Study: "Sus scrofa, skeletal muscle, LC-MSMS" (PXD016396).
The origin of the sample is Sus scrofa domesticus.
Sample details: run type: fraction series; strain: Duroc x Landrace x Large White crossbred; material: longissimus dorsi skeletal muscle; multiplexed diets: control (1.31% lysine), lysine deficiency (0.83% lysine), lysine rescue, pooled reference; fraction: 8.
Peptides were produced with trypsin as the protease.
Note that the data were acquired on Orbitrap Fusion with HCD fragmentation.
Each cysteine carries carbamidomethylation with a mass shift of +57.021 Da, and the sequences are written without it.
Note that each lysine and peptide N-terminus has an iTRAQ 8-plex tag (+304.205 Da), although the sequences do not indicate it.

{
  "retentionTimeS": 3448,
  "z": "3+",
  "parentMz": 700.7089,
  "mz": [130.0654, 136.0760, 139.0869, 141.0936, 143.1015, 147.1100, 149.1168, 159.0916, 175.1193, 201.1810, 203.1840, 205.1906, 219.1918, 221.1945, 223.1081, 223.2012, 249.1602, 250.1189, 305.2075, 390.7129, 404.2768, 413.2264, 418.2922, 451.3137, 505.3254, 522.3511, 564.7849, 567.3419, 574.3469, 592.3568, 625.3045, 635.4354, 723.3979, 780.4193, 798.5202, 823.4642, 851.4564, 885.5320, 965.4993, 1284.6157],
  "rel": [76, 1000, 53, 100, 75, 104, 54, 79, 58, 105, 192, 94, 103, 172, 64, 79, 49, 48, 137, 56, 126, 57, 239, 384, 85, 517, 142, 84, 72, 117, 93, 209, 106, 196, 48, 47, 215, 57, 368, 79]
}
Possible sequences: {"LSSMGANYSSYLAK": 0.99}
Modifications: only the fixed ones
Monoisotopic mass: 2099.1182 Da
Precursor mass error: -6.4 ppm
Intensity explained: 62%
Bonds covered: 11 of 13
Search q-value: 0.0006
Protein: Troponin T, fast skeletal muscle (TNNT3, Q75NG9)
Residues: 160-173
Taxon: Sus scrofa
Stretches of unproven order: Y8-S9, S10-Y11
Matched peaks: Imm-Y = 136.08, b1 = 418.29, y1 = 451.31, b2 = 505.33, y2 = 522.35, b3-18 = 574.35, b3 = 592.36, y3 = 635.44, b4 = 723.40, b5 = 780.42, a6 = 823.46, b6 = 851.46, y5 = 885.53, b7 = 965.50, b10-18 = 1284.62